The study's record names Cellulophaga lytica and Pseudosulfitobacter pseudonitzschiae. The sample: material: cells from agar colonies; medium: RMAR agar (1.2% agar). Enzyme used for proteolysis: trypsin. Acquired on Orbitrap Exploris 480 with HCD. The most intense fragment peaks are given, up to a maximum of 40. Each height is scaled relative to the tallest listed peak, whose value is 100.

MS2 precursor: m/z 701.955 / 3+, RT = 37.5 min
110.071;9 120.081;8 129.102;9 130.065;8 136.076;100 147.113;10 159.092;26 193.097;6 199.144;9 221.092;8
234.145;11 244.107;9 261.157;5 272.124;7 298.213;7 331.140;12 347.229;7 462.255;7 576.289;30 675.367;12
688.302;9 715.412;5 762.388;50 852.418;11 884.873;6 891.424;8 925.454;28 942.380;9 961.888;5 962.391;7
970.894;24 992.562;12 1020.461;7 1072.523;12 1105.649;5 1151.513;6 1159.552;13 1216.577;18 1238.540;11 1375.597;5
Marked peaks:
mz,ion
110.071,imm. H
120.081,imm. F
129.102,y1-H2O
136.076,imm. Y
147.113,y1
159.092,imm. W
193.097,a2
221.092,b2
234.145,y2
347.229,y3
462.255,y4
688.302,y12^2+
762.388,y7
884.873,y15^2+
891.424,y8
942.380,y16^2+
961.888,y17-H2O^2+
962.391,y17-NH3^2+
970.894,y17^2+
1020.461,y9
1151.513,y10
1238.540,y11
1375.597,y12
Hits:
  YGDDFMHSMEEGGWDLSK: 0.99
PTMs: none
Calculated monoisotopic mass: 2102.8350 Da
Intensity explained: 63%
Bond coverage: 13 of 17
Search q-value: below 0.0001
From protein: ATP synthase subunit beta (atpD, F0RER9)
Position in protein: 208-225
Stretches of unproven order: D4-M6, G12-W14
Likely interfering peptide: WGSFYSVGASWR/2 at m/z 701.83, with b2 244.107, b3 331.140, y5 576.289, y8 925.454, y9 1072.523, y10 1159.552, y11 1216.577